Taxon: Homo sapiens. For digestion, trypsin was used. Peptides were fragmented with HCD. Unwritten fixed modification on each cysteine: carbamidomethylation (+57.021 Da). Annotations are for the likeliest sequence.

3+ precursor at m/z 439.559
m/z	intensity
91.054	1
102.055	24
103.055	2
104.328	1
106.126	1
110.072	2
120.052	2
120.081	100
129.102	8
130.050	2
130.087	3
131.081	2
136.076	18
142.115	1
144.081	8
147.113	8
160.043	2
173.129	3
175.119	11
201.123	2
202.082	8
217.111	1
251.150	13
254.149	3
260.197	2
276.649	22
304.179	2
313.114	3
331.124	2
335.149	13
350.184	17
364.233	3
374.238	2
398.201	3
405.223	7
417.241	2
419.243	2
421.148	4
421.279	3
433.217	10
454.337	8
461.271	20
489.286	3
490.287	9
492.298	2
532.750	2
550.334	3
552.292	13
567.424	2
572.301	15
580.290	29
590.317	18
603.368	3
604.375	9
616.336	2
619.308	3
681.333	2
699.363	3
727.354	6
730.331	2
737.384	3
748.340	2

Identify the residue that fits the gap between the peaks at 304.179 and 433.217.
Observed difference: 129.038. Matching residue: glutamate (E). Residue mass: 129.043.

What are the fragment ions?
m/z 102.055: imm E
m/z 120.081: imm F
m/z 129.102: y1-H2O
m/z 130.087: y1-NH3
m/z 144.081: b2-NH3++
m/z 147.113: y1
m/z 202.082: SN internal
m/z 217.111: b3++
m/z 260.197: y2
m/z 304.179: b2
m/z 313.114: ESN-H2O internal
m/z 331.124: ESN internal
m/z 374.238: y3
m/z 405.223: a3
m/z 433.217: b3
m/z 461.271: y4
m/z 552.292: a4
m/z 572.301: y5-H2O
m/z 580.290: b4
m/z 590.317: y5
m/z 699.363: a5
m/z 727.354: b5
m/z 737.384: y6

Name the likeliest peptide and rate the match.
FREFFESNIK (confidence 0.99)

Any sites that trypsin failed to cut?
The peptide has 1, after R2.

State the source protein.
Tetraspanin-14 (TSPAN14, Q8NG11), residues 123 to 132.